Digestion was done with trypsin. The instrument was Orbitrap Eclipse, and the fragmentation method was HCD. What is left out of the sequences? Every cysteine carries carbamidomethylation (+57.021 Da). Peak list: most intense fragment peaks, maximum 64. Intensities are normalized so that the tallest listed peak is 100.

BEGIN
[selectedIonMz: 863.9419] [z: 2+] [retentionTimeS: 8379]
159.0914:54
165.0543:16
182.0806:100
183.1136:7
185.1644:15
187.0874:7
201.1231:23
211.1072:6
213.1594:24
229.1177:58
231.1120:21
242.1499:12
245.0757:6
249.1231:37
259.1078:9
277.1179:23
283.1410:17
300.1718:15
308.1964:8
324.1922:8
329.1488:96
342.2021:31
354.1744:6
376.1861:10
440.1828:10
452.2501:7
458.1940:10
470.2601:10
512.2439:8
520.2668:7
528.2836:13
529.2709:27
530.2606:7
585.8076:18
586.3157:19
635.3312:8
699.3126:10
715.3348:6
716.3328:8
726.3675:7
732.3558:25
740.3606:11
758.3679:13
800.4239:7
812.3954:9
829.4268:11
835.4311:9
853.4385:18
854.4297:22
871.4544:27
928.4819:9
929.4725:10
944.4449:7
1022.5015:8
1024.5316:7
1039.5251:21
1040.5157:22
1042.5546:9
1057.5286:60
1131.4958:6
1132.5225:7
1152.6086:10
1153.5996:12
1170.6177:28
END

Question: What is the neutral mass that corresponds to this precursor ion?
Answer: 1725.869 Da, obtained as 2 × (m/z − 1.00728).

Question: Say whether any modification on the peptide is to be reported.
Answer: Nope.

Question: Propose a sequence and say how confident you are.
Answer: EVIQSNSLWLVEFY
Confidence in the match: high

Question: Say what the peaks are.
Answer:
182.0806 → y1
329.1488 → y2
458.1940 → y3
229.1177 → b2
342.2021 → b3
470.2601 → b4
758.3679 → b7
871.4544 → b8
1057.5286 → b9
1170.6177 → b10
440.1828 → y3-H2O
211.1072 → b2-H2O
324.1922 → b3-H2O
452.2501 → b4-H2O
740.3606 → b7-H2O
853.4385 → b8-H2O
854.4297 → b8-NH3
1039.5251 → b9-H2O
1152.6086 → b10-H2O
201.1231 → a2
185.1644 → int(VI-CO)
213.1594 → int(VI)
242.1499 → int(IQ)
249.1231 → int(EF-CO)
259.1078 → int(EF-H2O)
277.1179 → int(EF)
300.1718 → int(LW)
376.1861 → int(VEF)
528.2836 → int(WLVE)
159.0914 → immonium W

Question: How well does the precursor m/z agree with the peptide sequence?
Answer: Error +4.5 ppm vs. calculated m/z 863.9380.